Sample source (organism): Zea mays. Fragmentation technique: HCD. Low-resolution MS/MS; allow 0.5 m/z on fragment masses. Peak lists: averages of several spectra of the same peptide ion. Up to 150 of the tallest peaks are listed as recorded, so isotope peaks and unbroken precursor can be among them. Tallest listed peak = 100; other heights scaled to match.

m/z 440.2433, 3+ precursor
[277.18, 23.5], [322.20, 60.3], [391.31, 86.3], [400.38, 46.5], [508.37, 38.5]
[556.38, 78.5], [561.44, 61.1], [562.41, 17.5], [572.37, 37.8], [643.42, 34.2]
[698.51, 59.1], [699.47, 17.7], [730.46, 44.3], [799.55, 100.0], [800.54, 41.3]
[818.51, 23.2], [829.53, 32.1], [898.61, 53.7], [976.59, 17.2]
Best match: VSAYVTHAVFPK
Assignment confidence: 99%
Formula: C63H95N15O16
Monoisotopic mass: 1317.7081 Da
Bond coverage: 6 of 11
Order not fixed by the main ion series: V1-Y4, F10-K12
Explained peaks: 391.31: y3 | 400.38: y7^2 | 561.44: y5 | 562.41: y5 13C | 698.51: y6 | 699.47: y6 13C | 799.55: y7 | 800.54: y7 13C | 829.53: b8 | 898.61: y8